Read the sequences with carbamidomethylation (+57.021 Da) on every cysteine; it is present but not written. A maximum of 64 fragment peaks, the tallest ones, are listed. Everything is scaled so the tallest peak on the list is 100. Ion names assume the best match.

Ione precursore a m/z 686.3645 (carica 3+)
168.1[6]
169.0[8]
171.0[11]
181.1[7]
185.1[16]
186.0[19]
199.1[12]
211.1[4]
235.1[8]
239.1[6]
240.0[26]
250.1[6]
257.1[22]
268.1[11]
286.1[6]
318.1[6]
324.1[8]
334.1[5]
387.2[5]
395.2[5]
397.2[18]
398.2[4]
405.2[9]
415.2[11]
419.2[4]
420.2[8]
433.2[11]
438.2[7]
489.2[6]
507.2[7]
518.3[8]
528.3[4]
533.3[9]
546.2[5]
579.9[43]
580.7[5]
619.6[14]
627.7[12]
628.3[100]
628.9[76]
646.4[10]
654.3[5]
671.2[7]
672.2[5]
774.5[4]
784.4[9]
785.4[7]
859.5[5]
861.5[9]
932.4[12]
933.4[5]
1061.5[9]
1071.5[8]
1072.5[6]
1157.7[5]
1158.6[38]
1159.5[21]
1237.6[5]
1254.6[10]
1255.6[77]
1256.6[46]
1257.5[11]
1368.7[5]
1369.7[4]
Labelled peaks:
  628.3 y11 2+
  1255.6 y11
  1256.6 y11 13C
  579.9 y10 2+
  1158.6 y10
  240.0 b3-NH3
  257.1 b3
  1159.5 y10 13C
  186.0 b2
  397.2 y3
  185.1 y1
  932.4 y8
  199.1 y3 2+
  646.4 y5
  533.3 y4
  784.4 b8-H2O
  1061.5 y9
  861.5 y7
  169.0 b2-NH3
  438.2 b5-NH3
  671.2 b7-H2O
  239.1 b3-H2O
  1368.7 y12
  933.4 y8 13C
  1237.6 y11-H2O
  774.5 y6
  398.2 y3 13C
  1369.7 y12 13C
Sequences that fit:
#1 QGAPTSFLPPEASQLK[+8.0142]PDR[+10.0083] - high
Mods: a heavy SILAC label on K16 and a heavy SILAC label on R19 | Calculated monoisotopic mass: 2056.0708 Da | Mass error: +0.4 ppm | Explained intensity: 63% | Bond coverage: 13 of 18 | Measured neutral mass: 2056.072 Da | Stretches of unproven order: Q1-G2, P4-F7, P17-D18

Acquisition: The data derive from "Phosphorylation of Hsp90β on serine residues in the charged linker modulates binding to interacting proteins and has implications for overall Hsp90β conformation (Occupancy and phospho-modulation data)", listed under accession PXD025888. Biological source: Homo sapiens. The instrument in this experiment was Orbitrap Fusion. Fragment tolerance: 0.5 m/z.